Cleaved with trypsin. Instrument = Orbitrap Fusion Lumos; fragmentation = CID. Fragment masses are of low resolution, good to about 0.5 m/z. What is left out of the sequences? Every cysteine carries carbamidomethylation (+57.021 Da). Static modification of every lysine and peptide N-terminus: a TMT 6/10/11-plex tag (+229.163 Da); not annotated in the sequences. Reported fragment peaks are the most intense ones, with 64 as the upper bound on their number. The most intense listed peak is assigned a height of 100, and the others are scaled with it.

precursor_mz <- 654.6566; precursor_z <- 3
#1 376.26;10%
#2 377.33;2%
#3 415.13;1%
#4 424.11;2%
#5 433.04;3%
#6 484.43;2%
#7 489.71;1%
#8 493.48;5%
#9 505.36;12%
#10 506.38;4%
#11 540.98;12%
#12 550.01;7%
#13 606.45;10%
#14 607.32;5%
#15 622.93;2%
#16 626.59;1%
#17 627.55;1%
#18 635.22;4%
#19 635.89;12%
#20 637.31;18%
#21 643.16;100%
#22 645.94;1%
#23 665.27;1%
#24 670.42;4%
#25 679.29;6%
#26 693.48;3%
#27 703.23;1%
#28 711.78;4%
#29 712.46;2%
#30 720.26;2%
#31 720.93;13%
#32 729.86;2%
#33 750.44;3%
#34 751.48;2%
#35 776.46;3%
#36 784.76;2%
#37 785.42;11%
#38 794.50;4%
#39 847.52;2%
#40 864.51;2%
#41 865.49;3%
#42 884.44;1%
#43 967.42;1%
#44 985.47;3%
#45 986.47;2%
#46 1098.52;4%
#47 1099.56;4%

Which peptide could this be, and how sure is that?
DM[+15.9949]YNDTLNGSTEK
How sure: 0.99

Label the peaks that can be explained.
ion	m/z
y1	376.26
y1 13C	377.33
y6++	433.04
b6-H2O++	484.43
b6++	493.48
y2	505.36
y2 13C	506.38
b7-H2O++	540.98
b7++	550.01
y3	606.45
y3 13C	607.32
b3-H2O	637.31
y4	693.48
y5	750.44
y6-NH3	847.52
y6	864.51
b5	884.44
b6	985.47
b6 13C	986.47
b7	1098.52

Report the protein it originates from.
KH domain-containing RNA-binding protein QKI (QKI, Q96PU8), residues 55 to 67.

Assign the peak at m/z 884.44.
The peak at m/z 884.44 is b5: the first 5 residues (DMYND), charge 1+.

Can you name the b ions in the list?
b5, b6 and b7.

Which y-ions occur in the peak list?
y1, y2, y3, y4, y5 and y6.